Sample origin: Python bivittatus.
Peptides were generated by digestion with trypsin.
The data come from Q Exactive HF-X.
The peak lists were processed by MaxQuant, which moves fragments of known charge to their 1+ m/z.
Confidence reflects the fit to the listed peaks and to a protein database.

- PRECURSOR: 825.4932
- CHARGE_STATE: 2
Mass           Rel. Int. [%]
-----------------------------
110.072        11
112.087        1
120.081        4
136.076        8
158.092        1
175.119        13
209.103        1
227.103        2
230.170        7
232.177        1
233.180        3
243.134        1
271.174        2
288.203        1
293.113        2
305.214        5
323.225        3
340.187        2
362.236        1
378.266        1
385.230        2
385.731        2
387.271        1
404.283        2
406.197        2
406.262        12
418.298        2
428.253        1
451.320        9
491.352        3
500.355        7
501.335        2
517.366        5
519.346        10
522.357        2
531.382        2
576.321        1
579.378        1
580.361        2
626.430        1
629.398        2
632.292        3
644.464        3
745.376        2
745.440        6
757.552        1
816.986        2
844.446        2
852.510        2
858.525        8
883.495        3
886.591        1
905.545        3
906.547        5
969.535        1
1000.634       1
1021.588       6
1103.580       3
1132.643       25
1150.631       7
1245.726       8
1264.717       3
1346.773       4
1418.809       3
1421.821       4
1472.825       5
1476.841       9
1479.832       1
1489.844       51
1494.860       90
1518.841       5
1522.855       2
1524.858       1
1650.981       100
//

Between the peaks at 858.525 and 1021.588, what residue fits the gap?
The match is tyrosine (Y): gap 163.063, residue mass 163.063.

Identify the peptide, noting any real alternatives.
(tmtpro)-TLPELYELVLR (prob. 99%)

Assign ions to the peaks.
175.119 -> y1; 288.203 -> y2; 387.271 -> y3; 500.355 -> y4; 629.398 -> y5; 905.545 -> y7; 406.262 -> b1; 519.346 -> b2; 745.440 -> b4; 858.525 -> b5; 1021.588 -> b6; 1150.631 -> b7; 158.092 -> y1-NH3; 271.174 -> y2-NH3; 501.335 -> b2-H2O; 378.266 -> a1; 491.352 -> a2; 816.986 -> p-NH3^2+; 340.187 -> int. LPE; 406.197 -> int. ELY; 632.292 -> int. PELYE; 745.376 -> int. PELYEL; 112.087 -> imm(R-NH3); 136.076 -> imm(Y); 305.214 -> tag ion

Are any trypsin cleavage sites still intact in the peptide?
None were missed.

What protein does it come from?
Alpha-L-fucosidase (FUCA1, A0A9F2WEG3), residues 205 to 215.

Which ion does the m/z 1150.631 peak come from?
m/z 1150.631: b7, the first 7 residues (TLPELYE), charge 1+.